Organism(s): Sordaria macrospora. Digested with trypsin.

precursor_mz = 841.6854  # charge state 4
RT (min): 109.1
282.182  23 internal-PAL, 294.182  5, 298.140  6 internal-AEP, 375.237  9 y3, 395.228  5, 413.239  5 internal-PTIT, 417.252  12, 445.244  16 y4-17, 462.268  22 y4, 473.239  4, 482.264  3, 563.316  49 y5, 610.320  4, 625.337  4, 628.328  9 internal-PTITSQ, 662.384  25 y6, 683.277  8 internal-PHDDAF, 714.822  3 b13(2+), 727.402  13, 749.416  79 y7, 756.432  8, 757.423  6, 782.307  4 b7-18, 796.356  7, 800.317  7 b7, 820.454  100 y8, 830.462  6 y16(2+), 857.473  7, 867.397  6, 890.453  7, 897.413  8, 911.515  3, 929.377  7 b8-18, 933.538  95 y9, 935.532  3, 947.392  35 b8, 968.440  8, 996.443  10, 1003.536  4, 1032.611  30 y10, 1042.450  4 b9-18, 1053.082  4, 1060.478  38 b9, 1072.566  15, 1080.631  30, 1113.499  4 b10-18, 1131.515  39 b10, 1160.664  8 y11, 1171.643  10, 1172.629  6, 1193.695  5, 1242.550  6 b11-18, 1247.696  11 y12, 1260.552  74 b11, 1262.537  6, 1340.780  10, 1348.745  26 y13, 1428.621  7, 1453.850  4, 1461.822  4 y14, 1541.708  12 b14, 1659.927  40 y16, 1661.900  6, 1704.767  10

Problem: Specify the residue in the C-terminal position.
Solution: R (arginine).

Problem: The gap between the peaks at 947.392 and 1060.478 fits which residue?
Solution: Gap 113.086: leucine or isoleucine (L/I), residue mass 113.084.

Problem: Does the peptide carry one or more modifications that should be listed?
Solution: No.

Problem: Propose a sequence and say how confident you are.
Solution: YTPHDDAFLAEPALYPTITSQVLASVTSSLR
Estimated confidence: very strong, 99%
Could also be: none found

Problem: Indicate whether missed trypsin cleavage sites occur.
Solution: Count: 0.

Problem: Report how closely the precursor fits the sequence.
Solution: +2.7 ppm, based on a calculated m/z of 841.6831.